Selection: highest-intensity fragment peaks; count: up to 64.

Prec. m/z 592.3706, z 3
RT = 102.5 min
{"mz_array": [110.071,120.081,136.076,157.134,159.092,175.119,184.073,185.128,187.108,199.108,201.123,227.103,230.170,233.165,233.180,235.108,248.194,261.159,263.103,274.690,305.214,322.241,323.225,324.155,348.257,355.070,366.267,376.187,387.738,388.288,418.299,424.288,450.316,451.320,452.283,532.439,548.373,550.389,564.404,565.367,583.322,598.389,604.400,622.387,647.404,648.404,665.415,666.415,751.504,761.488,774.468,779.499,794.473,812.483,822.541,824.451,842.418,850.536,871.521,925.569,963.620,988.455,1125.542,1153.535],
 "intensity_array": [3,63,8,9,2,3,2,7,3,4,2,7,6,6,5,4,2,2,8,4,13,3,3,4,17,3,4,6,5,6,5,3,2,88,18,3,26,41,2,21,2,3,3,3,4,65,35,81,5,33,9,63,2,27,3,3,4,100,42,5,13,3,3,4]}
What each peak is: y1 +K(+304.21) 451.320, y2 +V 550.389, y3 +D 665.415, y4 +F 812.483, y5 +L 925.569, b1 +(+304.21)-F 452.283, b2 +I 565.367, b3 +T 666.415, b4 +L 779.499, b5 +A 850.536, b6 +L 963.620, y3-H2O 647.404, y4-H2O 794.473, b3-H2O 648.404, b4-H2O 761.488, a1 424.288, a4 751.504, a5 822.541, internal-LA-CO 157.134, internal-LA 185.128, internal-LF-CO 233.165, internal-FD-CO 235.108, internal-LF 261.159, internal-FD 263.103, internal-LFD 376.187, imm. F 120.081, tag ion 305.214
Interpretation: (+304.21)-FITLALFDVK(+304.21)
How sure: secure
Calculated mass: 1774.0890 Da
Explained intensity: 77%
Cleavages seen: 9 of 9
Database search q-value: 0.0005
From protein: Dedicator of cytokinesis 11 (Dock11, A0A0G2JV16)
Protein's organism: Rattus norvegicus
Residues whose order the peaks leave open: none

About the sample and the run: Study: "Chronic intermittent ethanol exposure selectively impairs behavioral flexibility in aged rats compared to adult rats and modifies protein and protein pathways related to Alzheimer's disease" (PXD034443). Sample species: Rattus norvegicus. Sample details: material: hippocampus; time: aged (70 weeks old at start); tmt mix: ethanol gavage and water gavage rats; fraction: 4. Digestion: trypsin. The mass spectrometer was Q Exactive HF.